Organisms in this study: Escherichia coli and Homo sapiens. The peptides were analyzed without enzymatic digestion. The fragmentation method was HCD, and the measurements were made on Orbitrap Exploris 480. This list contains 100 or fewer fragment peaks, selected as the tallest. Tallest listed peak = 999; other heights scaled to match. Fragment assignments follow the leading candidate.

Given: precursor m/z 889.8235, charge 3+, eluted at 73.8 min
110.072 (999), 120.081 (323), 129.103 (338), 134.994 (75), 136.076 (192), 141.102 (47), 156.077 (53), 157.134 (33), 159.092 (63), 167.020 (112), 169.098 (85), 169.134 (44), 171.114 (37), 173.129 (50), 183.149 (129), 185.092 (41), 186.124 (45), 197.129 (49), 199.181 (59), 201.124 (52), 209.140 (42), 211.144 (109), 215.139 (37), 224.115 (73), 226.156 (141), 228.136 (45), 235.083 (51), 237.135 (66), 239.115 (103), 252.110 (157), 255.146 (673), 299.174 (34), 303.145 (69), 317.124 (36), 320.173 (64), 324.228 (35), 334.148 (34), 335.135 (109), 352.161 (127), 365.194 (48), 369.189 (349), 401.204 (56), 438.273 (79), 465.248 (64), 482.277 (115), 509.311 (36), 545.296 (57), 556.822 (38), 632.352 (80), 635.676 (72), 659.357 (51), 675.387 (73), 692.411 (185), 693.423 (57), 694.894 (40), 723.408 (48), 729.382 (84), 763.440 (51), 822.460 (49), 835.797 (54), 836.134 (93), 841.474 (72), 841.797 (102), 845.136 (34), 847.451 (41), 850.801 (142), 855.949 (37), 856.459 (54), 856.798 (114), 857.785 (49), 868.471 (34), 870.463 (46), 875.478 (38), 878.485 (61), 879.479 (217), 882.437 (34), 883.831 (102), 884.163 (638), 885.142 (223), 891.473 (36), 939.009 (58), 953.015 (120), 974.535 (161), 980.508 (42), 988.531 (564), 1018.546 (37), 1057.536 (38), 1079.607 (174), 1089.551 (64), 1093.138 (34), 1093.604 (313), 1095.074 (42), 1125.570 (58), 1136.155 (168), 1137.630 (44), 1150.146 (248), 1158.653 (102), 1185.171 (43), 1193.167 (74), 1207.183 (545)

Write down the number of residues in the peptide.
Peptide length = 23 residues.

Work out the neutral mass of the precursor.
(m/z − 1.00728) × 3 = 2666.449 Da.

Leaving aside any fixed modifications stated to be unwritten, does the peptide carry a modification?
No reportable modification.

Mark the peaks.
110.07 (imm. H); 120.08 (imm. F); 136.08 (imm. Y); 141.10 (internal AP-CO); 169.10 (internal AP); 183.15 (internal LP-CO); 211.14 (internal LP); 224.12 (internal NH-CO); 228.14 (internal QV); 237.14 (y2-H2O+); 252.11 (internal NH); 255.15 (y2+); 303.15 (b2-NH3+); 320.17 (b2+); 324.23 (internal PII); 352.16 (y3-NH3+); 365.19 (internal INH); 369.19 (y3+); 438.27 (internal LPQV); 465.25 (y4-NH3+); 482.28 (y4+); 556.82 (b9++); 632.35 (b5+); 675.39 (y6-NH3+); 692.41 (y6+); 694.89 (b11++); 723.41 (b12++); 763.44 (y7+); 822.46 (b14++); 856.46 (y15++); 870.46 (b15-H2O++); 879.48 (b15++); 883.83 (precursor-H2O+++); 884.16 (precursor-NH3+++); 953.02 (b16++); 988.53 (b17++); 1018.55 (y18++); 1093.60 (b19++); 1150.15 (b20++); 1207.18 (b21++)

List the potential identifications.
YRQALPQVRLYGPTNFAPIINHV - confident

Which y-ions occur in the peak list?
y2, y3, y4, y6, y7, y15 and y18.

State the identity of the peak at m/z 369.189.
At m/z 369.189 the ion is y3+, which denotes the last 3 residues (NHV), charge 1+.